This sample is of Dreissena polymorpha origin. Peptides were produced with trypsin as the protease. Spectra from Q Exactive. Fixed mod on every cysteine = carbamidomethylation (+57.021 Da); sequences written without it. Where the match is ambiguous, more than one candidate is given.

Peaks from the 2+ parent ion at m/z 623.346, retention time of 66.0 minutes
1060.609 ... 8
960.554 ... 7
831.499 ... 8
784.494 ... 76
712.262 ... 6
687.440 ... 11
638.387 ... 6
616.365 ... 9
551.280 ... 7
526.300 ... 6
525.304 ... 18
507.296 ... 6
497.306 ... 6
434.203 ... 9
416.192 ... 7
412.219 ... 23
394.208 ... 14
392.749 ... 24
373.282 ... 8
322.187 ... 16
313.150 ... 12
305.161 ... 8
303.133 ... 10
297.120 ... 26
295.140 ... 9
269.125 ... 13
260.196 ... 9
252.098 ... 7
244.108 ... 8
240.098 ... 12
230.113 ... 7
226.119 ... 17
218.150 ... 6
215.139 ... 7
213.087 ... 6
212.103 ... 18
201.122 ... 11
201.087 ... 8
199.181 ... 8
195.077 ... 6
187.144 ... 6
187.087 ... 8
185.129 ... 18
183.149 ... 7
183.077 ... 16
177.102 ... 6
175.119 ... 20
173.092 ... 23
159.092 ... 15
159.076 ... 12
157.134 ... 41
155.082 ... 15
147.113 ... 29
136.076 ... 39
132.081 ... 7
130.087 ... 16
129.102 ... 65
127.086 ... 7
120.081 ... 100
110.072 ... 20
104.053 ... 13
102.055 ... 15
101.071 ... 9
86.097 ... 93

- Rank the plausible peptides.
  EAGGFPGASVILK (99%)

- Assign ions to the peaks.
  [(147.113, "y1"), (260.196, "y2"), (373.282, "y3"), (687.440, "y7"), (784.494, "y8"), (392.749, "y8^2+"), (201.087, "b2"), (129.102, "y1-H2O"), (130.087, "y1-NH3"), (183.077, "b2-H2O"), (240.098, "b3-H2O"), (297.120, "b4-H2O"), (102.055, "a1"), (173.092, "a2"), (230.113, "a3"), (127.086, "int. PG-CO"), (155.082, "int. PG"), (159.076, "int. AS"), (226.119, "int. PGA"), (313.150, "int. PGAS"), (412.219, "int. PGASV"), (525.304, "int. PGASVI"), (86.097, "imm. L/I"), (120.081, "imm. F")]

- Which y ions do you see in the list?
  y1, y2, y3, y7 and y8.

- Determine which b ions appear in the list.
  b2.

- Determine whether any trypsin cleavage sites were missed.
  None.